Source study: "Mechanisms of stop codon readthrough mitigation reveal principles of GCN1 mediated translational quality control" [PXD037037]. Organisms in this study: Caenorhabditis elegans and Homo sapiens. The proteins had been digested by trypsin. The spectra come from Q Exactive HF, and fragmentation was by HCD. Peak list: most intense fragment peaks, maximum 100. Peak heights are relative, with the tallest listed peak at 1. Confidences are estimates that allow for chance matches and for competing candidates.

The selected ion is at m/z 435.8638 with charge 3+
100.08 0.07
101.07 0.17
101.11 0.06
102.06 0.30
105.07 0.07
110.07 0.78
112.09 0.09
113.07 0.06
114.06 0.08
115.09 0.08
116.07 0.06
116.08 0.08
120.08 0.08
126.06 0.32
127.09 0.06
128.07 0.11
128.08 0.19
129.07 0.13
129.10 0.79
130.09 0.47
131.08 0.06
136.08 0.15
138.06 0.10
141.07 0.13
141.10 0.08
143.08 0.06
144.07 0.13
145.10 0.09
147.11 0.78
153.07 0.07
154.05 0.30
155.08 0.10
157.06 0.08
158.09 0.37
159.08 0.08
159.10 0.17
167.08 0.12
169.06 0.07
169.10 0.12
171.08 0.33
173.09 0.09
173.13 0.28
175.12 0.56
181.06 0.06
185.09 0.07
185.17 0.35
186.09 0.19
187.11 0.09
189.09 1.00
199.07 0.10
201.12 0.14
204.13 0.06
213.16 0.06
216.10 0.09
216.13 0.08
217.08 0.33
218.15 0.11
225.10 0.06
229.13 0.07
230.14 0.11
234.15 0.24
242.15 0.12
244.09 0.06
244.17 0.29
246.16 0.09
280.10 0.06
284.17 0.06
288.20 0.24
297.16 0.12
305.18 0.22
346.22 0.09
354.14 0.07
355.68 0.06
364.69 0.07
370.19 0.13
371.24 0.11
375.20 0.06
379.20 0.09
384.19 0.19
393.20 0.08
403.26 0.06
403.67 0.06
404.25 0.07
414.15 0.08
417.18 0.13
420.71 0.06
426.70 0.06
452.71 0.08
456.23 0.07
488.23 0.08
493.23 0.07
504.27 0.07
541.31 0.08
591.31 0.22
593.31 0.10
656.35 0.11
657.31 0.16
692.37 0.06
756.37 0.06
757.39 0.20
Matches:
- SENAM[Oxidation]TDHVASK (prob. 99%)
Modified residues: oxidation on M5 | Error: +2.2 ppm | Share of listed intensity explained: 39% | Cleavages seen: 9 of 11 | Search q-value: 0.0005 | Protein: C2H2-type domain-containing protein (znf-622, Q18037) | Organism: Caenorhabditis elegans | Neutral mass: 1304.570 Da | Order not fixed by the main ion series: S1-E2, T6-D7
Matched peaks: 101.11 = imm K; 102.06 = imm E; 110.07 = imm H; 129.10 = y1-H2O; 130.09 = y1-NH3; 147.11 = y1; 189.09 = a2; 199.07 = b2-H2O; 216.13 = y2-H2O; 217.08 = b2; 234.15 = y2; 305.18 = y3; 354.14 = int(TDH); 370.19 = y7-H2O++; 379.20 = y7++; 404.25 = y4; 420.71 = y8-CH4SO++; 452.71 = y8++; 456.23 = y9-CH4SO++; 488.23 = y9++; 541.31 = y5; 757.39 = y7